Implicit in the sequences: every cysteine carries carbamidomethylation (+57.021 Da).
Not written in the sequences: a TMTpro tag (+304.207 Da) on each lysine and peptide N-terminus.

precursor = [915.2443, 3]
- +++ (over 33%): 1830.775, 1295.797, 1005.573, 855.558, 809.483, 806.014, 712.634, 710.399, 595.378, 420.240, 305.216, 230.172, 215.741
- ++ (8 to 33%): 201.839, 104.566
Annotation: 595.378 y(3) +SGK, 710.399 y(4) +D, 809.483 y(5) +V, 420.240 b(1) +D, 305.216 whole tag
Candidate: DKPLKDVIIVDSGK
Confidence: fairly confident, 90%
PTMs: only the fixed ones
Molecular formula: C100[13C]28H219N21[15N]8O34
Error: +4.0 ppm
Intensity explained: 31%
Cleavages seen: 4 of 13
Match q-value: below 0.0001
Source protein: Peptidyl-prolyl cis-trans isomerase B (Ppib, P24369)
Residues: 191-204
Protein's organism: Mus musculus
Order taken from the database: K2-I9, S12-K14

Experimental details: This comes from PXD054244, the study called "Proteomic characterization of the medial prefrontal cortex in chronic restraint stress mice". Species sampled: Mus musculus. Experimental condition: material: medial prefrontal cortex. Proteins were digested with trypsin. The peptides were measured on Orbitrap Fusion Lumos.